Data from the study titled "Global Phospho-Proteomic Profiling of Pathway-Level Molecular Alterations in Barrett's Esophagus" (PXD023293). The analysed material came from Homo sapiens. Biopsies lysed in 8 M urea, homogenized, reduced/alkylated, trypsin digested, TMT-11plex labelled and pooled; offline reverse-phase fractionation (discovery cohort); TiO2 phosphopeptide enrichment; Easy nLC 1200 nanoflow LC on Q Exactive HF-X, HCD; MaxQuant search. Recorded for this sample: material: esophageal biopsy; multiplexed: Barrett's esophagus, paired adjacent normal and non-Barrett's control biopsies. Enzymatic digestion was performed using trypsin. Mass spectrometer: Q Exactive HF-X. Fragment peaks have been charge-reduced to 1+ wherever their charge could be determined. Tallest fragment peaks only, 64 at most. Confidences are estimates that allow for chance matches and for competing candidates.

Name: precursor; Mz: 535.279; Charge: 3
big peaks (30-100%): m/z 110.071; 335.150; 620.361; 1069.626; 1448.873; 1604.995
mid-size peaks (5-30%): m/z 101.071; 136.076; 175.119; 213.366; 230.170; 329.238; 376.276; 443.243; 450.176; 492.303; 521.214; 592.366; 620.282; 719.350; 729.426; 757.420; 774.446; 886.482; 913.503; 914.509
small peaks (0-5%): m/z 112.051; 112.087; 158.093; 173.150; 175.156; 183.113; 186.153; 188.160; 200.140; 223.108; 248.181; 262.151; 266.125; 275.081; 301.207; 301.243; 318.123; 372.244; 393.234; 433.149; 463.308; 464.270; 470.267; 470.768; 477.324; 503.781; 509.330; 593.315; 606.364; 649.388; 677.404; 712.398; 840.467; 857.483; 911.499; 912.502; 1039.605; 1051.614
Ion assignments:
ion	m/z
y2	335.150
imm H	110.071
b3	620.361
whole tag	230.170
b4	757.420
b2	492.303
y1	175.119
b1	329.238
imm Y	136.076
a4	729.426
a3	592.366
b5++	443.243
imm Q	101.071
y3	450.176
y5	620.282
y6	719.350
y4	521.214
y2-NH3	318.123
a1	301.243
y1-NH3	158.093
imm R-NH3	112.087
y3-NH3	433.149
Putative peptide: [TMT6plex]-VYQHQVVAN[Deamidated]C[Carbamidomethyl]R [almost certain, 99%]
Mods: a TMT 6/10/11-plex tag on the N-terminus, deamidation on N9 and carbamidomethylation on C10; Elemental formula: C66[13C]4H111N20[15N]O20S; Calculated mass: 1602.8140 Da; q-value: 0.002; Measured neutral mass: 1602.815 Da